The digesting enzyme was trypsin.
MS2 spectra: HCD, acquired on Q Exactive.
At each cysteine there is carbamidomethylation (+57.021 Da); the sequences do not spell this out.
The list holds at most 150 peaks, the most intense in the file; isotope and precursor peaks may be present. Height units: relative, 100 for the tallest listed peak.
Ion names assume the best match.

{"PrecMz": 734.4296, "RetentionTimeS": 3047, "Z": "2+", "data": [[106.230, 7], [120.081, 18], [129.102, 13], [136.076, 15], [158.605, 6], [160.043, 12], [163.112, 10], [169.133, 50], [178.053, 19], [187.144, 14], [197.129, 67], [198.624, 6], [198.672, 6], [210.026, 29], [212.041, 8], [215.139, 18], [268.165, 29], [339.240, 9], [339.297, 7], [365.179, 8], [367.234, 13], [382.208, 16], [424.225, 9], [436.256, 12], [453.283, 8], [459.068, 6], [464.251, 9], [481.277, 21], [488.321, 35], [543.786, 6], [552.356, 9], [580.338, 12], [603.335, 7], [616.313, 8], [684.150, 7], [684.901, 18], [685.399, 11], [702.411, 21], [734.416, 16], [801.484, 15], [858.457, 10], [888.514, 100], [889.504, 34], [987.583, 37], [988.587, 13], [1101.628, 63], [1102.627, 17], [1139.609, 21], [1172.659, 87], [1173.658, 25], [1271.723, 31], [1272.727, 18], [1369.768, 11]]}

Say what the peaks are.
488.321 (y4), 603.335 (y5), 702.411 (y6), 801.484 (y7), 888.514 (y8), 987.583 (y9), 1101.628 (y10), 1172.659 (y11), 1271.723 (y12), 684.901 (y13^2), 197.129 (b2), 367.234 (b4), 481.277 (b5), 580.338 (b6), 436.256 (y8-NH3^2), 464.251 (b5-NH3), 169.133 (a2), 339.240 (a4), 453.283 (a5), 187.144 (internal LT-CO), 215.139 (internal LT), 268.165 (internal PVA), 382.208 (internal PVAN), 685.399 (y13^2+i), 988.587 (y9+i), 1102.627 (y10+i), 1173.658 (y11+i), 1272.727 (y12+i)

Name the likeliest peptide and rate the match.
1. VPVANVSVVDLTVR [confident]

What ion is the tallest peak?
m/z 888.514 is due to y8, that is, the last 8 residues (SVVDLTVR), charge 1+.